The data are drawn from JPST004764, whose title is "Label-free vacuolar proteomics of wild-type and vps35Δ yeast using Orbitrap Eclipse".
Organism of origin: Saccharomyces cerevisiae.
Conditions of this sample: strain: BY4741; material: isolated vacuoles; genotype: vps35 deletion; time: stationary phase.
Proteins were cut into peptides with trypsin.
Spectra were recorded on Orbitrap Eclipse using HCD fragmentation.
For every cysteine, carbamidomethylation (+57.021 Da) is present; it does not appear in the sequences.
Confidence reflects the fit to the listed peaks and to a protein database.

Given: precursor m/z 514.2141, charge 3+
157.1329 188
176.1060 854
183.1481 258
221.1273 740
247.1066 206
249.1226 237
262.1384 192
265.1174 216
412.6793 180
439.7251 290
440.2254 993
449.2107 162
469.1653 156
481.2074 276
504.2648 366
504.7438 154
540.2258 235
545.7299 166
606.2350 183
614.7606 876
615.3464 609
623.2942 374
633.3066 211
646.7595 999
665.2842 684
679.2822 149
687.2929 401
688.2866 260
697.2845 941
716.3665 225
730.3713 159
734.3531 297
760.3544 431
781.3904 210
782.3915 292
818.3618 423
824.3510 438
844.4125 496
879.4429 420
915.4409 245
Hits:
1. FTSDEHHFSM[Oxidation]MR (confidence 0.50)
2. FTSDEHHFSMM[Oxidation]R (confidence 0.45)
Peak identities for the leading candidate: [(540.2258, "y4"), (687.2929, "y5"), (824.3510, "y6"), (412.6793, "y6++"), (481.2074, "y7++"), (545.7299, "y8++"), (646.7595, "y10++"), (697.2845, "y11++"), (249.1226, "b2"), (623.2942, "y5-CH4SO"), (760.3544, "y6-CH4SO"), (449.2107, "y7-CH4SO++"), (614.7606, "y10-CH4SO++"), (665.2842, "y11-CH4SO++"), (221.1273, "a2"), (469.1653, "int(SDEH)")]